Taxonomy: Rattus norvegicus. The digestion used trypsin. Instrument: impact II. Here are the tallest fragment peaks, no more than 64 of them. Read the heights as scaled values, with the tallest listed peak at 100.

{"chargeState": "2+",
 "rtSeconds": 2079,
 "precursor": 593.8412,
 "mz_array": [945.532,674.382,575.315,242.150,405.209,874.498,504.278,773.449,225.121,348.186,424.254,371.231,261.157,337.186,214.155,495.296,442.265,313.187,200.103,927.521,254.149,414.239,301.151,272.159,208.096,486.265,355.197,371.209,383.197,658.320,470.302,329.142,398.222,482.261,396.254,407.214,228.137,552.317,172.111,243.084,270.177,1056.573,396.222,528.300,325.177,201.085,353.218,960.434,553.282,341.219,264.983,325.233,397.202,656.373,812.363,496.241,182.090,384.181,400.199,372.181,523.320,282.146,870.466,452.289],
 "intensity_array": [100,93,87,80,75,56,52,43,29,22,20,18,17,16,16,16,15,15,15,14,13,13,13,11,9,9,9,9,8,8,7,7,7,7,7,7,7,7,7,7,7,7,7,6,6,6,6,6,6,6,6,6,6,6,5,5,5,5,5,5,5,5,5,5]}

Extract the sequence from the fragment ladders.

Taking the precursor at m/z 593.8412 with its charge of 2+, we get a neutral mass of 1185.668 Da.

y ladder from the C-terminus, baseline water + proton = 19.018:
y ion 261.157: +242.139 = a gap that fits E + L/I, or K + N (order open)
y ion 348.186: +87.029 = S
y ion 405.209: +57.023 = G
y ion 504.278: +99.069 = V
y ion 575.315: +71.037 = A
y ion 674.382: +99.067 = V
y ion 773.449: +99.067 = V
y ion 874.498: +101.049 = T
y ion 945.532: +71.034 = A
Interval from the last y ion to the full peptide (MH+): 241.14 = a gap that fits L/I + Q (order open)

The b-ion series, read from the N-terminus, with a start of 1.007 (one proton):
b2 242.150: +241.143 = a gap that fits L/I + Q (order open)
b3 313.187: +71.037 = A
b4 414.239: +101.052 = T

That gives [241.143 Da]ATVVAVGS[242.139 Da]; these steps do not settle the rest.

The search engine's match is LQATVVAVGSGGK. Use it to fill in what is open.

241.143 Da is LQ, whose residues add up to 241.143.
242.139 Da is GGK, whose residues add up to 242.138.
Total: 1185.672 Da calculated, 1185.668 Da from the precursor.

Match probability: 0.99
Peak labels:
mz,ion
261.157,y3
348.186,y4
405.209,y5
504.278,y6
575.315,y7
674.382,y8
773.449,y9
874.498,y10
945.532,y11
242.150,b2
313.187,b3
414.239,b4
486.265,y6-H2O
656.373,y8-H2O
927.521,y11-H2O
1056.573,y12-NH3
528.300,y12-H2O 2+
225.121,b2-NH3
396.222,b4-H2O
495.296,b5-H2O
214.155,a2
200.103,int QA
228.137,int AVG
254.149,int ATV-H2O
272.159,int ATV
301.151,int QAT
371.231,int ATVV